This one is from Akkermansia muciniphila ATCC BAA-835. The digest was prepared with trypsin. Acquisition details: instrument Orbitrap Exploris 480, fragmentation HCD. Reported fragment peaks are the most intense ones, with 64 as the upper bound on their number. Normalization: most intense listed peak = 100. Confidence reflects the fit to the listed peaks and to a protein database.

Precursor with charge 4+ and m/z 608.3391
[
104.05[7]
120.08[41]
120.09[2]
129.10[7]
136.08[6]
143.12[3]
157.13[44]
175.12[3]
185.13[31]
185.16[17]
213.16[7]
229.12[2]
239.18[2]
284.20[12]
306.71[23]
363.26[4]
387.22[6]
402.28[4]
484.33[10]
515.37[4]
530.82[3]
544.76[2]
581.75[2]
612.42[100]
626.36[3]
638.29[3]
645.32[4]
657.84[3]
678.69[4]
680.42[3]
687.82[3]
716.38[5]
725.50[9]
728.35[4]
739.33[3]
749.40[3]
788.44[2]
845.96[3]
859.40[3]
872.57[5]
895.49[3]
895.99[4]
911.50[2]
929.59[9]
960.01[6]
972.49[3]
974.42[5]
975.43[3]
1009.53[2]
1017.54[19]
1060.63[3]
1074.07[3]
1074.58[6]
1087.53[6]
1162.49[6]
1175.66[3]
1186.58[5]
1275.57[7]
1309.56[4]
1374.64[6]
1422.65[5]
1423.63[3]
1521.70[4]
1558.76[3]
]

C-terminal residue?
Lysine, K.

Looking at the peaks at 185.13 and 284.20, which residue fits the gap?
The separation is 99.07, consistent with valine (V) at residue mass 99.07.

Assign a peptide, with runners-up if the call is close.
ALVLDEVDRMLDMGFLPIVRK - firm

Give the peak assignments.
612.42: y5
157.13: a2
120.08: immonium F
185.13: b2
306.71: y5++
1017.54: y17++
185.16: internal LV-CO
284.20: b3
725.50: y6
929.59: y8
129.10: y1-H2O
213.16: internal LV
104.05: immonium M
960.01: y16++
1074.58: y18++ isotope
716.38: y18+++
872.57: y7
515.37: y4
363.26: y6++
402.28: y3
678.69: y17+++
895.99: y15++ isotope
1074.07: y18++
1175.66: y10
1060.63: y9
845.96: y14++
530.82: y9++
895.49: y15++
1558.76: b14
749.40: y19+++
229.12: internal LD
788.44: y13++

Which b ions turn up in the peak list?
b2, b3 and b14.

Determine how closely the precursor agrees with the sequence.
m/z (calc) = 608.3366; error = +4.0 ppm.

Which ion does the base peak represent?
m/z 612.42 is due to y5, that is, the last 5 residues (PIVRK), charge 1+.